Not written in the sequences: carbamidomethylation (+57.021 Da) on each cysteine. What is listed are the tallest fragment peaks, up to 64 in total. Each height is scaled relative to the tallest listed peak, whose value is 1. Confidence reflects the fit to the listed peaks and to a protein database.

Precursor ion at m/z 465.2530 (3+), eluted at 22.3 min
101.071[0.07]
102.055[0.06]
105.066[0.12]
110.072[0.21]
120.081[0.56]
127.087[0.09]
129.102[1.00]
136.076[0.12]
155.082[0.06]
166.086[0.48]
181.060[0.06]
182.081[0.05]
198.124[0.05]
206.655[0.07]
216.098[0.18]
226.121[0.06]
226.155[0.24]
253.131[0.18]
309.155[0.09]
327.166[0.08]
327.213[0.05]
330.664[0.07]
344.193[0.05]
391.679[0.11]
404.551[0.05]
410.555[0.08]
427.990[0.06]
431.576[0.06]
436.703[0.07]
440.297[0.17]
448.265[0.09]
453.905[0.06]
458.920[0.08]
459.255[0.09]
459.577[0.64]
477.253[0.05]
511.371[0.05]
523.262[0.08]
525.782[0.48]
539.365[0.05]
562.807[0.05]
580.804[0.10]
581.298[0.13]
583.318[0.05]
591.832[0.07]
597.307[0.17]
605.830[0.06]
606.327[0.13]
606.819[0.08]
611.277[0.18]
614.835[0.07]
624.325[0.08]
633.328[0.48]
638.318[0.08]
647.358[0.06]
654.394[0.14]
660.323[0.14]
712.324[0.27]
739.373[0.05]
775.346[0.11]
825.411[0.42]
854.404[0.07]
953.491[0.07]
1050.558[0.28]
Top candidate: KSQPKLDRTSSF
ID confidence: 0.99
Calculated mass: 1392.7361 Da; Explained intensity: 52%; Cleavages seen: 6 of 11; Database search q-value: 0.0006; From protein: Ras/Rap GTPase-activating protein SynGAP (SYNGAP1, Q96PV0); Protein positions: 145-156; Species: Homo sapiens; Precursor neutral mass: 1392.737 Da; Residues whose order the peaks leave open: S2-Q3, D7-S11
Interpreted peaks:
y1	166.086
y6	712.324
y7	825.411
y8^2+	477.253
y9	1050.558
y9^2+	525.782
y11^2+	633.328
b3	344.193
b11^2+	614.835
y10-H2O^2+	580.804
y10-NH3^2+	581.298
y11-H2O^2+	624.325
b2-H2O	198.124
b3-NH3	327.166
b10-NH3^2+	562.807
b11-H2O^2+	605.830
b11-NH3^2+	606.327
parent-NH3^3+	459.577
internal SQ	216.098
internal QP	226.121
internal PK	226.155
Q immonium	101.071
F immonium	120.081

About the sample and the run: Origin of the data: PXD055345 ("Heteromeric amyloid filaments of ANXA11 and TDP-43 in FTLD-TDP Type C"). Species of origin: Homo sapiens. The sample: material: prefrontal cortex, sarkosyl-insoluble filament extract; clinical group: FTLD-TDP type C; extract: sarkosyl-insoluble, chymotrypsin digest; fraction: 2. The proteins had been digested by chymotrypsin. Instrument and fragmentation method: Q Exactive Plus, HCD.